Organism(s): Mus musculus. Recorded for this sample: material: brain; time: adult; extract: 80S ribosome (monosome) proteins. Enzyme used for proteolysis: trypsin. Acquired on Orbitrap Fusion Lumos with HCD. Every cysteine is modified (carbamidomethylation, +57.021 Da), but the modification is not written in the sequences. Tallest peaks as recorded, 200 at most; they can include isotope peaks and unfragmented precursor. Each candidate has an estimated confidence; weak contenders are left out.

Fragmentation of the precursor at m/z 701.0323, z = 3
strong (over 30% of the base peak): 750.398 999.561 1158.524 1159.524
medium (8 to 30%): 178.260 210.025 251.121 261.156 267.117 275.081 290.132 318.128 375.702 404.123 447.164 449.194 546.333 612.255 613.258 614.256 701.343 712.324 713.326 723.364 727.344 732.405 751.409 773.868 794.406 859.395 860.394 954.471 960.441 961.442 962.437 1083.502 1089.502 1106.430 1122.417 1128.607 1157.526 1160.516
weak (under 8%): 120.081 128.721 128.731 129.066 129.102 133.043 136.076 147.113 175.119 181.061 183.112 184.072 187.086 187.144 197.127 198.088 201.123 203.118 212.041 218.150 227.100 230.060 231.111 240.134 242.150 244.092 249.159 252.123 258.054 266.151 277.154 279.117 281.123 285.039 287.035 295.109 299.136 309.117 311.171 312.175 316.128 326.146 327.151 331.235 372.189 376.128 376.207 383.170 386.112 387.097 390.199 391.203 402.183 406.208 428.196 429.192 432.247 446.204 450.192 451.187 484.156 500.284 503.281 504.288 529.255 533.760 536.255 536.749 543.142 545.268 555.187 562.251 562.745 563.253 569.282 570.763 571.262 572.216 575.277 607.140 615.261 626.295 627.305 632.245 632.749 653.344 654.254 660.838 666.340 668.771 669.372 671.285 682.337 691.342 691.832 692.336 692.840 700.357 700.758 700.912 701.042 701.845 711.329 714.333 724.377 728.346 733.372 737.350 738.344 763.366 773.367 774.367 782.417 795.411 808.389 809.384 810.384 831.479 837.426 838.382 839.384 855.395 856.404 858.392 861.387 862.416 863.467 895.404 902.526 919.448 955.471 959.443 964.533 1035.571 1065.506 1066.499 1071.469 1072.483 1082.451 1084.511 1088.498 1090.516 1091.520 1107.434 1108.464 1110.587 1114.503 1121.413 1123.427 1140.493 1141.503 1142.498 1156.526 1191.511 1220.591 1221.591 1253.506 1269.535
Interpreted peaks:
imm F 120.081
imm Y 136.076
y1 175.119
a2 201.123
y6^2 375.702
y6^2 isotope 376.207
y7^2 432.247
b9^2 533.760
b10^2 569.282
y5 653.344
y6-NH3 733.372
y6 750.398
b6 763.366
b14-NH3^2 773.367
b7 862.416
b8 919.448
y8 964.533
y9 1035.571
b11-H2O 1220.591
b11-H2O isotope 1221.591
Match: DIDKQYVGFATLPNQVHR
ID confidence: 0.90
Elemental formula: C94H145N27O28
Calculated mass: 2100.0752 Da
Matched intensity: 8%
Measured neutral mass: 2100.075 Da
Probable second peptide in the scan: CNEPAVWSQLAK, 2+, precursor 701.84. Ions: y1 147.113, y2 218.150, b2 275.081, y3 331.235, b3 404.123, y6 732.405, y9 999.561, y10 1128.607